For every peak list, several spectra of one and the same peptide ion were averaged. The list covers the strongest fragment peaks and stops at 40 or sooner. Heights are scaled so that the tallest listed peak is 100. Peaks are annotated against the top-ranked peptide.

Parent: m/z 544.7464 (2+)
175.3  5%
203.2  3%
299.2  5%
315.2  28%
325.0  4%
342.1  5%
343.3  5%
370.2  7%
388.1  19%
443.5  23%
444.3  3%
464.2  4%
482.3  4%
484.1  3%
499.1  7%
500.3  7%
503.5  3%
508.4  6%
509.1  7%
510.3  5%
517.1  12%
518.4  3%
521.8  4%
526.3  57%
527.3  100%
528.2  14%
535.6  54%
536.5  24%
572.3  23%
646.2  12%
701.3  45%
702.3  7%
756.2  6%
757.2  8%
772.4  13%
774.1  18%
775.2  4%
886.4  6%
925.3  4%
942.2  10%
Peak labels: y(3) +PAK (315.2); y(5) +EQ (572.3); y(6) +E (701.3); y(7) +A (772.4); y(8) +N (886.4); b(4) (388.1); b(5) +E (517.1); b(6) +E (646.2); b(3)-H2O (299.2); b(4)-H2O (370.2); b(5)-H2O (499.1); b(7)-H2O (756.2); b(7)-NH3 (757.2); b(9)-NH3 (925.3); p-H2O²⁺ (535.6); y(6) M+1 (702.3)
Candidate: DSNAEEQPAK, high
Modifications: none
Molecular formula: C43H69N13O20
Calculated monoisotopic mass: 1087.4782 Da
Source protein: Translation machinery-associated protein 22 (tma22, O42929)
Residues: 70-79
Organism: Schizosaccharomyces pombe
Order not fixed by the main ion series: D1-S2, P8-K10

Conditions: Sample from Schizosaccharomyces pombe. Fragmentation by CID. Expect fragment mass errors of up to 0.5 m/z.